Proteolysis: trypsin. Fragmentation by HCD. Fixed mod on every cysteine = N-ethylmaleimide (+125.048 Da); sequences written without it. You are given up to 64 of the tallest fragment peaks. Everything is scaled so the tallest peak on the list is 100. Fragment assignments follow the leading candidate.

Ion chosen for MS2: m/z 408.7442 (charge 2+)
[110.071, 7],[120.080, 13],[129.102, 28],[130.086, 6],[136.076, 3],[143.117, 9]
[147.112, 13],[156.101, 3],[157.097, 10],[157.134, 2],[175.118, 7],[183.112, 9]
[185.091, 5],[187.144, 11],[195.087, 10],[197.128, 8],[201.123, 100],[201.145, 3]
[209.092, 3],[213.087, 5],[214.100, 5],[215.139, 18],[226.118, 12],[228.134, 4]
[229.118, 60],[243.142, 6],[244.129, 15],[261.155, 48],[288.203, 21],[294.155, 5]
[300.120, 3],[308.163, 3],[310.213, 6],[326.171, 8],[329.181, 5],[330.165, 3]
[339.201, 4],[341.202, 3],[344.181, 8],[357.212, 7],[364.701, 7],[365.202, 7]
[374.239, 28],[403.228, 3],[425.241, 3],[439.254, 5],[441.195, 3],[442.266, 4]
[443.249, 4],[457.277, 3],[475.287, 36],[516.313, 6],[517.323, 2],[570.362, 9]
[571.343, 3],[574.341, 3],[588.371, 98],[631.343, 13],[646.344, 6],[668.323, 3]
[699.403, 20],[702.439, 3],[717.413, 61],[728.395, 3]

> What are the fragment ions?
y1 at 147.112 | y2 at 261.155 | y3 at 374.239 | y4 at 475.287 | y5 at 588.371 | y6 at 717.413 | b2 at 229.118 | b4 at 443.249 | y1-H2O at 129.102 | y1-NH3 at 130.086 | y2-NH3 at 244.129 | y3-NH3 at 357.212 | y4-H2O at 457.277 | y5-H2O at 570.362 | y5-NH3 at 571.343 | y6-H2O at 699.403 | b4-H2O at 425.241 | a2 at 201.123 | int(LT-CO) at 187.144 | int(LT-H2O) at 197.128 | int(LT) at 215.139 | int(LN) at 228.134 | int(ELT-H2O) at 326.171 | int(TLN) at 329.181 | int(ELT) at 344.181 | int(LTLN) at 442.266

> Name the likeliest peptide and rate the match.
VELTLNK (prob. 99%)

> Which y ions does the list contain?
y1, y2, y3, y4, y5 and y6.

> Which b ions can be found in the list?
b2 and b4.

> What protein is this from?
BY PROTMAP: gi|342319354|gb|EGU11303.1| Fatty acid synthase [Rhodotorula glutinis ATCC 204091] (FGENESH: predicted gene_1.266, A0A0K3C7H0, Rhodotorula toruloides), residues 1283 to 1289 (other genes whose proteins hold it: 3).

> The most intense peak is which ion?
Ion: a2. m/z: 201.123. Corresponds to the first 2 residues (VE), charge 1+, minus CO.